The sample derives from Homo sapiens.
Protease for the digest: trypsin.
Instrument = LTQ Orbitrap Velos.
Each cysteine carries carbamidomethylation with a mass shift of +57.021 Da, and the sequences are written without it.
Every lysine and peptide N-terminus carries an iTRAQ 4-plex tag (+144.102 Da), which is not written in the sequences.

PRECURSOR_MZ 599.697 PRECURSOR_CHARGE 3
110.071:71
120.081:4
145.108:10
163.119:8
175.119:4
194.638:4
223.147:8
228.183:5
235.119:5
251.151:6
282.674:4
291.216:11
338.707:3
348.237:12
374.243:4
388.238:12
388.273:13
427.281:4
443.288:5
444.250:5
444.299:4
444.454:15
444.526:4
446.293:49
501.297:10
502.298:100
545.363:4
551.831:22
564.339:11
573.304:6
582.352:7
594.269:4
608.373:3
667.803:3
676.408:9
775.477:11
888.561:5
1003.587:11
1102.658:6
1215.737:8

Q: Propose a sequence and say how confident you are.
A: KQMVIDVLHPGK
Certainty: 99%

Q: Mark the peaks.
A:
Imm-H	110.071
y3++	223.147
int(HP)	235.119
int(LH)	251.151
y1	291.216
b3++	338.707
y2	348.237
b4++	388.238
y3-H2O	427.281
b6++	502.298
b2	545.363
b7++	551.831
y4-H2O	564.339
y4	582.352
b8++	608.373
b3	676.408
b4	775.477
b5	888.561
b6	1003.587
b7	1102.658
b8	1215.737

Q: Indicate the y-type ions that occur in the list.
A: y1, y2, y3 and y4.

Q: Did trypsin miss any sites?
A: Yes, 1: after K1.

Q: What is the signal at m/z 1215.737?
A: Ion: b8. m/z: 1215.737. Corresponds to the first 8 residues (KQMVIDVL), charge 1+.